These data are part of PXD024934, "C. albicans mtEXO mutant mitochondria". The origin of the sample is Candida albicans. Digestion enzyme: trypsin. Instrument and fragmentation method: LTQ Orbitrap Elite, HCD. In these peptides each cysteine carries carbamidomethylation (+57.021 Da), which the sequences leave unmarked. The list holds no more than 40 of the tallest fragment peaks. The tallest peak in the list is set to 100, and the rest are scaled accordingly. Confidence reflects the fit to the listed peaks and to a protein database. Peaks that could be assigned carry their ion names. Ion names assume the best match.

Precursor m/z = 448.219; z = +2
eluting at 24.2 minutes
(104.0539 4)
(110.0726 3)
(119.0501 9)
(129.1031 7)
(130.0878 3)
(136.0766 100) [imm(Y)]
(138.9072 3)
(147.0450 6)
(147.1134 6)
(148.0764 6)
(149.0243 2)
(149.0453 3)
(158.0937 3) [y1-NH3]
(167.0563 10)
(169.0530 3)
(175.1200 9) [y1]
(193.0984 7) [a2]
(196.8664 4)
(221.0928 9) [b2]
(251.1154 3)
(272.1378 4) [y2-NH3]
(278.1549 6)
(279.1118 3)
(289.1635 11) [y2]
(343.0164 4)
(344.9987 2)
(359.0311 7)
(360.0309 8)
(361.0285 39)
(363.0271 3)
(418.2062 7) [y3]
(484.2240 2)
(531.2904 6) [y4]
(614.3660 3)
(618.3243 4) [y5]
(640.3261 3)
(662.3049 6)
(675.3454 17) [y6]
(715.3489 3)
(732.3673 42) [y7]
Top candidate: YGGSIENR
Conf.: 0.99
Competing matches: none found
Mods: none
Molecular formula: C37H58N12O14
Monoisotopic mass: 894.4195 Da
Neutral mass: 894.423 Da
Residues whose order the peaks leave open: none